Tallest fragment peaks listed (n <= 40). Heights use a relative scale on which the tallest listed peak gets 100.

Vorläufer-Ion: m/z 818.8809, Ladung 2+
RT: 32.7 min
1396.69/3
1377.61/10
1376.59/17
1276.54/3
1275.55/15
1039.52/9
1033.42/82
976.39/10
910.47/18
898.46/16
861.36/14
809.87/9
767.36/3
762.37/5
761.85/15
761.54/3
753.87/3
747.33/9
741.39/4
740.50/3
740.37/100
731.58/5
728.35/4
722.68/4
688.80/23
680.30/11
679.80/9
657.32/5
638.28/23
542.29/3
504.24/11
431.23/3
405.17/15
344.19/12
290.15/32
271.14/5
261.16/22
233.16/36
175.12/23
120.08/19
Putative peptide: FLTK[GG]GDNNEVDDR (99%)
PTMs: a diglycine remnant of ubiquitin on K4
Chemical formula: C67H105N21O27
Calculated mass: 1635.7489 Da
Precursor mass error: -1.0 ppm
Protein: Signal peptidase complex catalytic subunit SEC11C (Sec11c, Q9D8V7)
Organism: Mus musculus
Measured neutral mass: 1635.747 Da
Stretches of unproven order: F1-L2, N8-E9
Fragment assignments: 175.12 y1, 290.15 y2, 405.17 y3, 504.24 y4, 747.33 y6, 861.36 y7, 976.39 y8, 1033.42 y9, 1275.55 y10, 638.28 y10++, 1376.59 y11, 688.80 y11++, 261.16 b2, 679.80 y11-H2O++, 680.30 y11-NH3++, 344.19 b3-H2O, 233.16 a2, 809.87 parent-H2O++, 120.08 imm F

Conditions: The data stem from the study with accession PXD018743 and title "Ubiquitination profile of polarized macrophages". The sample material stems from Mus musculus. The study profiles protein ubiquitination in mouse macrophages polarized by different stimuli. Macrophages treated with PBS (control), LPS (pro-inflammatory) or IL-4 (alternative stimulation) were subjected to ubiquitin-remnant (K-ε-GG) peptide enrichment and label-free LC-MS/MS, one run per condition. Sample details: material: macrophages; treatment: lipopolysaccharide; extract: K-ε-GG ubiquitin remnant peptide enrichment. The peptides come from proteins digested with trypsin. The measurements used Q Exactive as the mass spectrometer and HCD for fragmentation.